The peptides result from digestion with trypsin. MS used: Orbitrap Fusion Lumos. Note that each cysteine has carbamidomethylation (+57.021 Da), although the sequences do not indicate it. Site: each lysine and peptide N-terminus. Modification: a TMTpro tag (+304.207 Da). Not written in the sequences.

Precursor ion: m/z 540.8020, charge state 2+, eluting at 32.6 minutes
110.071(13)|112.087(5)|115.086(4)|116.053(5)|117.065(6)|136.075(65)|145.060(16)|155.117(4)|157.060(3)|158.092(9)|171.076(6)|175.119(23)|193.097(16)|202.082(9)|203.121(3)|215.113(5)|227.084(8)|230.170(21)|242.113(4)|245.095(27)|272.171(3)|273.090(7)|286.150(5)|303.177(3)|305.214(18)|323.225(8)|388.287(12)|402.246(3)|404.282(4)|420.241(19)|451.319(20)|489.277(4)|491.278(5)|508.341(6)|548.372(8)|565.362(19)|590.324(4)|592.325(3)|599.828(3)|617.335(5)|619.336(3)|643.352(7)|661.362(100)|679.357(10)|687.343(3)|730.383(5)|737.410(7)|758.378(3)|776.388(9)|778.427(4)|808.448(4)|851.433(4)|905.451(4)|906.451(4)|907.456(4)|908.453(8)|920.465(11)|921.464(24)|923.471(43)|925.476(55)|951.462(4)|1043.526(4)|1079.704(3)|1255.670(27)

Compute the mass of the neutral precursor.
M = (m/z − 1.00728) × 2 = 1079.589 Da.

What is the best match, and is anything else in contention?
N(deam)ATSVAGR
Assignment confidence: 0.99

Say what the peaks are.
112.087 Imm-R-NH3, 158.092 y1-NH3, 175.119 y1, 215.113 y2-NH3, 286.150 y3-NH3, 303.177 y3, 305.214 intact tag, 402.246 y4, 420.241 b1, 489.277 y5, 491.278 b2, 590.324 y6, 592.325 b3, 643.352 y7-H2O, 661.362 y7, 679.357 b4, 778.427 b5

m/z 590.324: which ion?
Ion: y6. m/z: 590.324. Corresponds to the last 6 residues (TSVAGR), charge 1+.

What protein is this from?
ATPase family AAA domain-containing protein 3A (Atad3a, Q925I1), residues 265 to 272.